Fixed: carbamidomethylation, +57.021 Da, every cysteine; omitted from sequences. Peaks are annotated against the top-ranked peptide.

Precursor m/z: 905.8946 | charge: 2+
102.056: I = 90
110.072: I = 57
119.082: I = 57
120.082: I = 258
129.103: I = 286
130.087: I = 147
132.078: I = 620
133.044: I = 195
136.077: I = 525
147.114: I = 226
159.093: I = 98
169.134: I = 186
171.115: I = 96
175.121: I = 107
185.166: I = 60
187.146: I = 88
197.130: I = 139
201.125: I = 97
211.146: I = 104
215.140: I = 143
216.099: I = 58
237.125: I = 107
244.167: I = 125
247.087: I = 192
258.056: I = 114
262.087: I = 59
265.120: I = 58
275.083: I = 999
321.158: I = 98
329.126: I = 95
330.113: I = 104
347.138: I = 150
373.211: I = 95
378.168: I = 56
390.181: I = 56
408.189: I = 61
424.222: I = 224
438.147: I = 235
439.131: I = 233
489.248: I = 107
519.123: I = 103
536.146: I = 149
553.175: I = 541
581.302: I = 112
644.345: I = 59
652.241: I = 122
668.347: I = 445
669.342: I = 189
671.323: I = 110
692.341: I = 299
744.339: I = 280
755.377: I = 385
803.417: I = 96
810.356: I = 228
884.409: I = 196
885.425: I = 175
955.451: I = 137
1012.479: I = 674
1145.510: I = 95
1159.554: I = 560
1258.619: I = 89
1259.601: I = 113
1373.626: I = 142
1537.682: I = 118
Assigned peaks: 147.114 (y1); 424.222 (y4); 668.347 (y6); 755.377 (y7); 955.451 (y9); 1012.479 (y10); 1159.554 (y11); 1258.619 (y12); 275.083 (b2); 438.147 (b3); 553.175 (b4); 652.241 (b5); 129.103 (y1-H2O); 130.087 (y1-NH3); 258.056 (b2-NH3); 536.146 (b4-NH3); 247.087 (a2); 378.168 (int. YDV); 439.131 (int. CYD); 120.082 (imm F); 133.044 (imm C(cam)); 136.077 (imm Y)
Sequence: NCYDVFGAQ[+0.9840]SPFGGYK
ID confidence: 99%
Close rivals: none found
Modified residues: deamidation on Q9 | Molecular formula: C82H111N19O26S | Mass error: +4.3 ppm | Explained intensity: 56% | Cleavages seen: 10 of 15 | From protein: Aldehyde dehydrogenase, mitochondrial (ALDH2, P05091) | Measured neutral mass: 1809.775 Da

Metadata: Sample origin: Homo sapiens. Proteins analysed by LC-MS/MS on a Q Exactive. Sample conditions: method: Q Exactive, LC-MS/MS. Fragmentation method: HCD.